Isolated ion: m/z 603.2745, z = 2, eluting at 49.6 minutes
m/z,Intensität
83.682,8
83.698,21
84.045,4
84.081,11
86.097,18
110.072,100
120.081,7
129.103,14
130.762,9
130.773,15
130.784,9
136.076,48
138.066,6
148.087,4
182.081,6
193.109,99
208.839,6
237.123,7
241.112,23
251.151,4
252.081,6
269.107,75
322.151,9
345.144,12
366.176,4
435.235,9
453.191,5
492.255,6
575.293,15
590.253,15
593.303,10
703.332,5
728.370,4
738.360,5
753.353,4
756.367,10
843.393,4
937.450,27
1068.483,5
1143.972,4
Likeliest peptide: HMPSHLGTYY (confidence 0.99)
Modifications: none
Formula: C55H76N14O15S
Calculated monoisotopic mass: 1204.5335 Da
Share of listed intensity explained: 59%
Bonds covered: 7 of 9
Protein match: Transcriptional regulator ERG (ERG, P11308)
Location: 470-479
Organism: Homo sapiens
Measured neutral mass: 1204.534 Da
Ion assignments: 86.097 -> imm L/I, 110.072 -> imm H, 136.076 -> imm Y, 182.081 -> y1, 241.112 -> a2, 251.151 -> internal-HL, 269.107 -> b2, 322.151 -> internal-PSH, 345.144 -> y2, 435.235 -> internal-PSHL, 453.191 -> b4, 492.255 -> internal-PSHLG, 590.253 -> b5, 593.303 -> internal-PSHLGT, 703.332 -> b6, 753.353 -> y6, 843.393 -> b8-H2O, 937.450 -> y8, 1068.483 -> y9

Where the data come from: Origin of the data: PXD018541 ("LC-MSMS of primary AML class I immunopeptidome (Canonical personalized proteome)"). Taxon: Homo sapiens. Conditions of this sample: material: leukemic blasts; clinical group: acute myeloid leukemia; extract: MHC class I peptides. Note that the peptides were measured with no protease digestion. Acquisition instrument: Q Exactive HF.